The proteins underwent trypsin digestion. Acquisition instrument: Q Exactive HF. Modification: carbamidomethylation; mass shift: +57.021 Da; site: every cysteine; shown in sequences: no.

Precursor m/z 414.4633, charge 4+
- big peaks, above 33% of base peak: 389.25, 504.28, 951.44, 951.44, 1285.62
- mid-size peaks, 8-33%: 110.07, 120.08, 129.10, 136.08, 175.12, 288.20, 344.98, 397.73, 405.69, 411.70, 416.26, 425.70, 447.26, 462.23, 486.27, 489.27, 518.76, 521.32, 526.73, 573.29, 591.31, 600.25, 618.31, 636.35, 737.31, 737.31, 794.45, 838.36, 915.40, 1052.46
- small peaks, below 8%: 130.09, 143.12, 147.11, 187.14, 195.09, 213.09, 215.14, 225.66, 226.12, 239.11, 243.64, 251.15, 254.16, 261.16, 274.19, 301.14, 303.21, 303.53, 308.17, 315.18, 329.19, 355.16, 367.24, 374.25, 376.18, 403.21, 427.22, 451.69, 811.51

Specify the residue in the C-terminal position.
Arginine, R.

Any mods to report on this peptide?
No, there is none to report.

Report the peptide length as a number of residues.
A total of 14 residues.

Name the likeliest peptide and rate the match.
ITHCRPGELSDTLR - 0.99

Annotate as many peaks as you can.
b8 (951.44) | y4 (504.28) | y3 (389.25) | y11-H2O (1285.62) | y1 (175.12) | y5-H2O (573.29) | y2 (288.20) | y5 (591.31) | y4-H2O (486.27) | b7++ (411.70) | imm H (110.07) | a2 (187.14) | b2 (215.14) | int. TH (239.11) | y4-H2O++ (243.64) | int. RP (254.16)

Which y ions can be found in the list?
y1, y2, y3, y4 and y5.

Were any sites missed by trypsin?
Missed sites: 0.

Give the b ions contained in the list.
b2, b7 and b8.

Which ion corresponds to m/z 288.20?
The m/z 288.20 peak is y2, meaning the last 2 residues (LR), charge 1+.